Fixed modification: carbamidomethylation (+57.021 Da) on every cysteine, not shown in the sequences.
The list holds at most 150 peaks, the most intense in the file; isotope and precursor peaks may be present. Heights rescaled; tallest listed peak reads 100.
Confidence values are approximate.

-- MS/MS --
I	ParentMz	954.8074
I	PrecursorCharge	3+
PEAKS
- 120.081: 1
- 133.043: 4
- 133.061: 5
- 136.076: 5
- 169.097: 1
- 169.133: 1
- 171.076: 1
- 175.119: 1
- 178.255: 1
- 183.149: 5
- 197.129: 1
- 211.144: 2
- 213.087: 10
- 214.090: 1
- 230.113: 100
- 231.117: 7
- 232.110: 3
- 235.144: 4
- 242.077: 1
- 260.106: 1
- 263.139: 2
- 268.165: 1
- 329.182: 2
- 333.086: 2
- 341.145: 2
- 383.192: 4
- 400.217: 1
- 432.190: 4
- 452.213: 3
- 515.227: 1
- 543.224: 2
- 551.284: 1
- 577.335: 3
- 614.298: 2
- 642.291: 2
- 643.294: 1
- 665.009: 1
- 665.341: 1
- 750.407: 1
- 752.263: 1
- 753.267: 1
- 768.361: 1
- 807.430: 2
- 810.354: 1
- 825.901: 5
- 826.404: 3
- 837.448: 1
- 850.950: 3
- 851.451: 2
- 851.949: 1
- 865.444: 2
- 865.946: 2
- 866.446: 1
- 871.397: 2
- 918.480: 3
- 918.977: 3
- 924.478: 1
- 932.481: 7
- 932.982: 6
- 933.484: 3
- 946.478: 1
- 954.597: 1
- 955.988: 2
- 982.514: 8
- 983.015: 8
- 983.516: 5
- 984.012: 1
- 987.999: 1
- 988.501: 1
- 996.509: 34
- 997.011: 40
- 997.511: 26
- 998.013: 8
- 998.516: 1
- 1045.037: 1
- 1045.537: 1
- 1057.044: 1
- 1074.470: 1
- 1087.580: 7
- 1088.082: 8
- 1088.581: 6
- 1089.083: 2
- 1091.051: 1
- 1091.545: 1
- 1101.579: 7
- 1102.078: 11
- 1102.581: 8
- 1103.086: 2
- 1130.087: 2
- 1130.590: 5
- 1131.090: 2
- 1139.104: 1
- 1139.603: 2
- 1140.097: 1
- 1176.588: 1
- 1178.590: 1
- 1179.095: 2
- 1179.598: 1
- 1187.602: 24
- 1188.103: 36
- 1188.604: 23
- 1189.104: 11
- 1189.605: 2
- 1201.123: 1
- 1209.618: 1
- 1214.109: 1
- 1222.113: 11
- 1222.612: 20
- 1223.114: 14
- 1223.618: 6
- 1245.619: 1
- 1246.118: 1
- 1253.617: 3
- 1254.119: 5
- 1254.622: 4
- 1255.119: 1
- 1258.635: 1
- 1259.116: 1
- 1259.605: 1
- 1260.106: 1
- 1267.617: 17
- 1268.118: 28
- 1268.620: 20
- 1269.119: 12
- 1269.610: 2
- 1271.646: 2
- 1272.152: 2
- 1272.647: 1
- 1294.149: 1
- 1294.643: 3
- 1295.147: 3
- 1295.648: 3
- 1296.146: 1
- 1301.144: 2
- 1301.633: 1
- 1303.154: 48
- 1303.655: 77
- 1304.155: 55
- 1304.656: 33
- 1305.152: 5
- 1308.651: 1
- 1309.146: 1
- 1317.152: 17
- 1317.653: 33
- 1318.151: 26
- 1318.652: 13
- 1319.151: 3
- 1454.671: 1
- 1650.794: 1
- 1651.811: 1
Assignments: 133.061 y1 +N | 230.113 y2 +P | 329.182 y3 +V | 871.397 y8 | 263.139 b2 +YV | 810.354 b7 | 1176.588 b10 +PLR | 750.407 b13^2+ +PLL | 807.430 b14^2+ +N | 850.950 b15^2+ +S | 932.481 b16^2+ +Y | 996.509 b17^2+ +Q | 1045.037 b18^2+ +P | 1101.579 b19^2+ +I | 1130.087 b20^2+ +G | 1187.602 b21^2+ +D | 1267.617 b22^2+ +C | 1317.152 b23^2+ +V | 213.087 y2-NH3 | 987.999 b17-NH3^2+ | 1178.590 b21-H2O^2+ | 1179.095 b21-NH3^2+ | 235.144 a2 | 169.133 VP-CO internal | 183.149 PL-CO internal | 197.129 VP internal | 211.144 PL internal | 232.110 CV-CO internal | 260.106 CV internal | 268.165 PIG internal | 333.086 GDC internal | 383.192 PIGD internal | 543.224 PIGDC internal | 642.291 PIGDCV internal | 133.043 imm(C(cam)) | 136.076 imm(Y) | 214.090 y2-NH3 M+1 | 231.117 y2 M+1 | 643.294 PIGDCV internal M+1 | 851.451 b15^2+ M+1 | 851.949 b15^2+ M+2 | 932.982 b16^2+ M+1 | 933.484 b16^2+ M+2 | 988.501 b17-NH3^2+ M+1 | 997.011 b17^2+ M+1 | 997.511 b17^2+ M+2 | 998.013 b17^2+ M+3 | 1045.537 b18^2+ M+1 | 1102.078 b19^2+ M+1 | 1102.581 b19^2+ M+2 | 1103.086 b19^2+ M+3 | 1130.590 b20^2+ M+1 | 1131.090 b20^2+ M+2 | 1179.598 b21-NH3^2+ M+1 | 1188.103 b21^2+ M+1 | 1188.604 b21^2+ M+2 | 1189.104 b21^2+ M+3 | 1268.118 b22^2+ M+1 | 1268.620 b22^2+ M+2 | 1269.119 b22^2+ M+3 | 1317.653 b23^2+ M+1 | 1318.151 b23^2+ M+2 | 1318.652 b23^2+ M+3
Interpretation: YVSSGCRPLRPLLNSYQPIGDCVPN [near certain, 99%]
PTMs: only the fixed ones | Calculated mass: 2861.3953 Da | Precursor mass error: +1.8 ppm | Explained intensity: 58% | Cleavages seen: 15 of 24 | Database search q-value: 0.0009 | Protein: Keratin-associated protein 26-1 (KRTAP26-1, Q6PEX3) | Neutral mass: 2861.400 Da

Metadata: Source organism: Homo sapiens. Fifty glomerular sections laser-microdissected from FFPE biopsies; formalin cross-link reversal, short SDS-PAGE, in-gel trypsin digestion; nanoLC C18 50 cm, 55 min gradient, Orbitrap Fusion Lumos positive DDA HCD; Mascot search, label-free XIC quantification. The sample: material: laser-microdissected glomeruli from FFPE kidney allograft biopsy. Protein cleavage by trypsin. Instrument: Orbitrap Fusion Lumos.